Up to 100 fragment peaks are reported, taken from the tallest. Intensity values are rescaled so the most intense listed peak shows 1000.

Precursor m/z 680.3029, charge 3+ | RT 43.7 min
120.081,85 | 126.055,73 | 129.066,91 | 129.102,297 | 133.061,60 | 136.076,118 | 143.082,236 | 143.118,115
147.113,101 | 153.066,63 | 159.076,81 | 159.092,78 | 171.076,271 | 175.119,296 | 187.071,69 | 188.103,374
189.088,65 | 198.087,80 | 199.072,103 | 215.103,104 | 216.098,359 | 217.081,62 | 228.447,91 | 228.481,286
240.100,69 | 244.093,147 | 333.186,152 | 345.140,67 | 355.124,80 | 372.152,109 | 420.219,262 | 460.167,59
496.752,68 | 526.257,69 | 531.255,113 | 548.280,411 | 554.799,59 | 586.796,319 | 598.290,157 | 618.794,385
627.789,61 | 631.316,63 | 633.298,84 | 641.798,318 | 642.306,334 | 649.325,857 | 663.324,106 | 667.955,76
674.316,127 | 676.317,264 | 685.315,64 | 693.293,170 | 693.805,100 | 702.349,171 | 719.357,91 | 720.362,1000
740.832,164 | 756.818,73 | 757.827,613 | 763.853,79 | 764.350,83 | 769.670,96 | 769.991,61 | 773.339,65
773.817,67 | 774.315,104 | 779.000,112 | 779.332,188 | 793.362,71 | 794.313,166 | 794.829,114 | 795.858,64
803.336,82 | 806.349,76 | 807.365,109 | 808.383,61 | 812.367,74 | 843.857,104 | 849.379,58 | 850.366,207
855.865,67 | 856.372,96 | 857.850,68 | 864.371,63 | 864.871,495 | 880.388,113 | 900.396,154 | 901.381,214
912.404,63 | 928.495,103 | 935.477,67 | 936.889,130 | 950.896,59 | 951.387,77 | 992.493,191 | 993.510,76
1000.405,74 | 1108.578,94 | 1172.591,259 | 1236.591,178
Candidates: {"NTSEQDQPM(+15.99)GGWEM(+15.99)IRK": "probable, 90%"}
Modifications: oxidation on M9 and oxidation on M14
Molecular formula: C83H131N25O31S2
Calculated monoisotopic mass: 2037.8884 Da
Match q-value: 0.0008
From protein: Lamin-B1 (LMNB1, P20700)
Taxon: Homo sapiens
Residues whose order the peaks leave open: N1-T2, S3-Q7, P8-M9, G11-R16
Peaks accounted for:
y1 147.113
y7 935.477
y8 992.493
y8^2 496.752
y10 1236.591
y10^2 618.794
y15^2 912.404
b2 216.098
y1-H2O 129.102
y8-CH4SO 928.495
y10-CH4SO 1172.591
y10-CH4SO^2 586.796
y11-NH3^2 674.316
y13-NH3^2 795.858
b2-H2O 198.087
b2-NH3 199.072
a2 188.103
W immonium 159.092

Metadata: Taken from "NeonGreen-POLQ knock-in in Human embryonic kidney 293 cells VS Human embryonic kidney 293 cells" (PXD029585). Sampled organism(s): Homo sapiens. Sample conditions: strain: HEK-293T; material: nuclear extract; extract: mNeonGreen-Trap immunoprecipitation. Protein digestion was performed with trypsin. For these measurements the instrument was Orbitrap Exploris 480 and fragmentation was done by HCD.